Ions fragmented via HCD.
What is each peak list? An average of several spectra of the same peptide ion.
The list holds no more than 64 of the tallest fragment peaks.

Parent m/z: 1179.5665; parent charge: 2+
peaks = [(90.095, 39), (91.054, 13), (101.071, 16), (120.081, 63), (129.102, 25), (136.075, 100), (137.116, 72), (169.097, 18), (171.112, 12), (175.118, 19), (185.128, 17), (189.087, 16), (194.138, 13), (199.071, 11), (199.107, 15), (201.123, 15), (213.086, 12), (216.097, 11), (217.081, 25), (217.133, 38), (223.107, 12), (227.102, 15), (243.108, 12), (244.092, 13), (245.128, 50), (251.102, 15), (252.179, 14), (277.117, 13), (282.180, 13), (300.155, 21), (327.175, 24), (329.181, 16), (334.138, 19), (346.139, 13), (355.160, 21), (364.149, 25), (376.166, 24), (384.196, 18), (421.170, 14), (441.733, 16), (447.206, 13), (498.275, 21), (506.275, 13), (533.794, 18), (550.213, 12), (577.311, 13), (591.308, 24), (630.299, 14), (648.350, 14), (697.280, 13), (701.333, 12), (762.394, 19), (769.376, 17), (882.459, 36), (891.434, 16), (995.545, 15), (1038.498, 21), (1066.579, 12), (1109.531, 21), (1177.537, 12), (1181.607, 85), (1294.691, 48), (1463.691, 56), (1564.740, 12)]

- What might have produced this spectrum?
  LPFMAYATPEQAFENAATVMR
Probability: 99%

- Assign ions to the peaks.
  immonium Q	101.071
immonium F	120.081
immonium Y	136.075
y1	175.118
PEQ internal	355.160
PFM internal	376.166
PFMA internal	447.206
y4	506.275
y5	577.311
y6	648.350
y7	762.394
y8	891.434
y9	1038.498
y10	1109.531
y13	1463.691
y14	1564.740